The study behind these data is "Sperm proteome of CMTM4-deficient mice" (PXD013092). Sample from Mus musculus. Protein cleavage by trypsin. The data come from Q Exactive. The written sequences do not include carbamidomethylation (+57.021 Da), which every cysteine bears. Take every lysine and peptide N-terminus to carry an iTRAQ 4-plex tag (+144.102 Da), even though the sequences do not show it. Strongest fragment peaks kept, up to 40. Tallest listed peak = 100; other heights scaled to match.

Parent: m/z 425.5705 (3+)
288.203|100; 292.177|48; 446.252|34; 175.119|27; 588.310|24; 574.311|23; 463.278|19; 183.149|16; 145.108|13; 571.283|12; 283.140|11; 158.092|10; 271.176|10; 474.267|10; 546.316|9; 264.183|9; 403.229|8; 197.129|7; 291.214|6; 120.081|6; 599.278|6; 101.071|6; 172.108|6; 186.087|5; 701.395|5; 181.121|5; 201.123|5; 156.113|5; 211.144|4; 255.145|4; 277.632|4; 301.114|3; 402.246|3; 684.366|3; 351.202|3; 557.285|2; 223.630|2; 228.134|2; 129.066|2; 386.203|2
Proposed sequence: FPGQLNADLR
Confidence: confident, 99%
Molecular formula: C54[13C]3H91N16[15N]O16
Precursor error: -0.3 ppm
Cleavages seen: 8 of 9
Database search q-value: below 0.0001
Observed mass: 1273.690 Da
Fragment matches: imm Q at 101.071, imm F at 120.081, tag ion at 145.108, y1-NH3 at 158.092, y1 at 175.119, GQ internal at 186.087, LN internal at 228.134, a1 at 264.183, y2-NH3 at 271.176, PGQ internal at 283.140, y2 at 288.203, b1 at 292.177, NAD internal at 301.114, y6^2 at 351.202, y3-NH3 at 386.203, y3 at 403.229, b3 at 446.252, y4 at 474.267, a4 at 546.316, b4-NH3 at 557.285, y5-NH3 at 571.283, b4 at 574.311, y5 at 588.310, y6-NH3 at 684.366, y6 at 701.395